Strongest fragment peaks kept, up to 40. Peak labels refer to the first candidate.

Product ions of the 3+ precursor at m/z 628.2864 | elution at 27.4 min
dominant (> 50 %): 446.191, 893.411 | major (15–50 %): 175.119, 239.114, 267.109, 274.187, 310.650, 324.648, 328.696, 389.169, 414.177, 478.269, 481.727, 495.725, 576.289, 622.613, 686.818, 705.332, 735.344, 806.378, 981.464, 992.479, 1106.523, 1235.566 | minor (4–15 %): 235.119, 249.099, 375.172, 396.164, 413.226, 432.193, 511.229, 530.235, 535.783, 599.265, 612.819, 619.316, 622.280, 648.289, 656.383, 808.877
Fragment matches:
446.191 → b7 2+
893.411 → y7
389.169 → b6 2+
324.648 → b5 2+
267.109 → b2
806.378 → y6
1106.523 → y9
495.725 → b8 2+
576.289 → y4
175.119 → y1
992.479 → y8
622.613 → p-NH3 3+
705.332 → y5
414.177 → b3
735.344 → y12 2+
1235.566 → y10
686.818 → y11 2+
239.114 → a2
396.164 → b3-H2O
648.289 → b5
511.229 → b4
235.119 → int PH
249.099 → b2-H2O
622.280 → p-H2O 3+
808.877 → y13 2+
530.235 → b9-H2O 2+
413.226 → y3
Candidate peptides: {"HEFPHENVSTEYHTR": "99%"}
Elemental formula: C82H115N25O27 | Precursor mass error: -1.1 ppm | Matched intensity: 74% | Bond coverage: 12 of 14 | Observed mass: 1881.837 Da | Residues the ladder does not order: H1-E2, H13-T14

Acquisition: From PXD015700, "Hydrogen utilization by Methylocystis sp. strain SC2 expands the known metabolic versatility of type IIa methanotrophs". The sample was prepared from Methylocystis hydrogenophila. Conditions of this sample: strain: SC2; material: cells. The enzyme used for digestion was trypsin. These spectra were measured on Q Exactive.